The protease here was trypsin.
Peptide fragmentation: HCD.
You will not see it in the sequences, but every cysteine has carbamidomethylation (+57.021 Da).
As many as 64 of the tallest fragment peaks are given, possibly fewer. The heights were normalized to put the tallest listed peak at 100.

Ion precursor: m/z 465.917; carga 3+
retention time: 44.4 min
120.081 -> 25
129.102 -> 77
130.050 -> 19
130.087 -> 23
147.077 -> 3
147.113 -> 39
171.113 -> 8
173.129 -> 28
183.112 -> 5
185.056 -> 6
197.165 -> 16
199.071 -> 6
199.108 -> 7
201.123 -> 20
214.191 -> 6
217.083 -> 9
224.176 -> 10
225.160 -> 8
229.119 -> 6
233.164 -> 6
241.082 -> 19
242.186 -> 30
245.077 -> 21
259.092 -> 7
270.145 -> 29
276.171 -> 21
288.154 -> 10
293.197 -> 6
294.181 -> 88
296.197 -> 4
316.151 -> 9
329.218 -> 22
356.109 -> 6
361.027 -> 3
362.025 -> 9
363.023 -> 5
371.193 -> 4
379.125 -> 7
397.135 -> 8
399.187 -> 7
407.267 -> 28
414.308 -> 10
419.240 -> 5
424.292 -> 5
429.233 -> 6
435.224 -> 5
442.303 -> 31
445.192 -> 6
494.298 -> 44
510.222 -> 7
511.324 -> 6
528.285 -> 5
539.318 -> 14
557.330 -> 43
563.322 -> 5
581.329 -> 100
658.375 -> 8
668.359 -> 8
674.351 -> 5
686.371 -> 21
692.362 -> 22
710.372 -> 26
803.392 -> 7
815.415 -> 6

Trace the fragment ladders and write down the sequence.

The precursor is at m/z 465.917, its charge is 3+, and its neutral mass is 1394.729 Da.

y ladder from the C-terminus, baseline water + proton = 19.018:
y1 147.113: +128.095 = K
y2 294.181: +147.068 = F
y3 407.267: +113.086 = L/I
y4 494.298: +87.031 = S
y5 581.329: +87.031 = S
y6 710.372: +129.043 = E
From the last y ion to the intact peptide (MH+): 685.36 = a stretch of undetermined residues

For the b series, read from the N-terminus and start from a proton (1.007):
b2 242.186: +241.179 = maybe K + L/I; order not shown
b3 329.218: +87.032 = S
b4 442.303: +113.085 = L/I
b5 557.330: +115.027 = D
b6 686.371: +129.041 = E
b7 815.415: +129.044 = E

So far the sequence reads [241.179]SLDEESSLFK, with masses in place of the unread parts. I and L are not distinguished.

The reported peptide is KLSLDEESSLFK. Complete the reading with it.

KL weighs 241.179, for the gap of 241.179.
Whole peptide: calculated 1394.729 Da, measured 1394.729.

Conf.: high, 99%
Fragment annotation:
ion	m/z
y(1)	147.113
y(2)	294.181
y(3)	407.267
y(4)	494.298
y(5)	581.329
y(6)	710.372
b(2)	242.186
b(3)	329.218
b(4)	442.303
b(5)	557.330
b(6)	686.371
b(7)	815.415
y(1)-H2O	129.102
y(1)-NH3	130.087
y(2)-H2O	276.171
y(5)-H2O	563.322
y(6)-H2O	692.362
b(2)-H2O	224.176
b(2)-NH3	225.160
b(4)-H2O	424.292
b(5)-H2O	539.318
b(6)-H2O	668.359
a(2)	214.191
a(4)	414.308
a(6)	658.375
internal LS-CO	173.129
internal LS-H2O	183.112
internal ES-H2O	199.071
internal LS	201.123
internal ES	217.083
internal LD	229.119
internal EE-H2O	241.082
internal DE	245.077
internal EE	259.092
internal SSL-H2O	270.145
internal SSL	288.154
internal SLD	316.151
internal LSLD	429.233
internal SSLF	435.224
internal SLDE	445.192
imm F	120.081